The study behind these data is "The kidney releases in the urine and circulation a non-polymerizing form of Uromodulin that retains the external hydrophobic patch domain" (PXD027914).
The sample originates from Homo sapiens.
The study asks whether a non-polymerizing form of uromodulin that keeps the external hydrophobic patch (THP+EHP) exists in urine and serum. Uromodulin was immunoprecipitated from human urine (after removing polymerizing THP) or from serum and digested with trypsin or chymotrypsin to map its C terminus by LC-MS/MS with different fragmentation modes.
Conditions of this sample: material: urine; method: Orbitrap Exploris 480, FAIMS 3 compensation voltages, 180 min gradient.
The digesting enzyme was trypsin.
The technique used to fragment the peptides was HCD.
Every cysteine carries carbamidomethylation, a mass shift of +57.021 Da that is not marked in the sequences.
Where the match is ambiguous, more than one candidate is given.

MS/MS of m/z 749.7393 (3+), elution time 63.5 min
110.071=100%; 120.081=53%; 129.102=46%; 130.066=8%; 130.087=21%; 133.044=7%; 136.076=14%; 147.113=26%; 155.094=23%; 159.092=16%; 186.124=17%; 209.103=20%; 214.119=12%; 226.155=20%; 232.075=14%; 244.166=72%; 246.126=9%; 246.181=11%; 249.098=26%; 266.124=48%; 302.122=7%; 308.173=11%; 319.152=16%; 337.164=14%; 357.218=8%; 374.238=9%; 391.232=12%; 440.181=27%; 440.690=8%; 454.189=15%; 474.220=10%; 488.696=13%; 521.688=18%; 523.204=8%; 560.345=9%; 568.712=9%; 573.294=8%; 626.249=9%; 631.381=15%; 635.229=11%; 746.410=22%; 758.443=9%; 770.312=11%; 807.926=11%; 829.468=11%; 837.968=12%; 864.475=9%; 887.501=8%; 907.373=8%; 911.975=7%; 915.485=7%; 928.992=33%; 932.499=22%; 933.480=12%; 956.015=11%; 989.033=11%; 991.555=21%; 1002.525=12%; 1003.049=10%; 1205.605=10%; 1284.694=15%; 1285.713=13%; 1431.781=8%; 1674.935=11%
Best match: HQAHVAGETVARPLFLEFPK [probable]
Explained intensity: 58%
Bonds covered: 9 of 19
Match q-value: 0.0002
Protein's organism: Homo sapiens
Measured neutral mass: 2246.196 Da
Peptide ends: one end was not made by the enzyme
Fragment annotation:
- 110.071: Imm-H
- 244.166: y_2
- 120.081: Imm-F
- 266.124: b_2
- 129.102: y_1-H2O
- 928.992: b_17^2+
- 147.113: y_1
- 249.098: b_2-NH3
- 991.555: y_18^2+
- 130.087: y_1-NH3
- 226.155: y_2-H2O
- 209.103: int AH
- 319.152: b_3-H2O
- 337.164: b_3
- 837.968: y_15^2+
- 391.232: y_3
- 1002.525: b_18^2+
- 956.015: y_17^2+
- 1674.935: y_15
- 308.173: y_5-H2O^2+
- 807.926: b_15^2+
- 829.468: y_15-NH3^2+
- 474.220: b_4
- 864.475: b_16^2+
- 573.294: b_5
- 887.501: y_16^2+